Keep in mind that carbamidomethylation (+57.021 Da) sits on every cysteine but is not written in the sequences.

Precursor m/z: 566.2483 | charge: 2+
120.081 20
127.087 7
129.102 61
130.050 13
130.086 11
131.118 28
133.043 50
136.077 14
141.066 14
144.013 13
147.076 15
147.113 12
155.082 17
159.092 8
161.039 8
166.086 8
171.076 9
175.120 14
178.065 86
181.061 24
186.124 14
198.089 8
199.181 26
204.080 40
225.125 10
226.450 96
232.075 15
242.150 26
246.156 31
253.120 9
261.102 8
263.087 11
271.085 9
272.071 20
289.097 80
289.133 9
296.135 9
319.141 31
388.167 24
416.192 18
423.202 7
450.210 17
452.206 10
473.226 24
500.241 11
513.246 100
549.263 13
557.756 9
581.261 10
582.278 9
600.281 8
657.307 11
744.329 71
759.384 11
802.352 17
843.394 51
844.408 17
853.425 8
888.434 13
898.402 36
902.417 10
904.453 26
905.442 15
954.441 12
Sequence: CQVSGSPPHY
Match confidence: very strong
Formula: C48H70N14O16S; Precursor error: +0.5 ppm; Bond coverage: 7 of 9; Protein match: Basement membrane-specific heparan sulfate proteoglycan core protein (HSPG2, P98160); Organism: Homo sapiens; Peptide ends: one end was not made by the enzyme; Residues the ladder does not order: C1-Q2, H9-Y10
Peak identities: a1+ 133.043, immonium Y 136.077, a2+ 261.102, b2-H2O+ 271.085, b2-NH3+ 272.071, b2+ 289.097, y2+ 319.141, b3+ 388.167, y3+ 416.192, y4+ 513.246, y5-H2O+ 582.278, y5+ 600.281, y6+ 657.307, y7+ 744.329, y8+ 843.394, y9-NH3+ 954.441

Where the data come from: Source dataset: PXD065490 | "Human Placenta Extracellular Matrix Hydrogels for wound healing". Source species: Homo sapiens. Conditions of this sample: material: decellularized placental extracellular matrix. Proteolysis: trypsin. Measurements were performed with Orbitrap Exploris 480 as the instrument.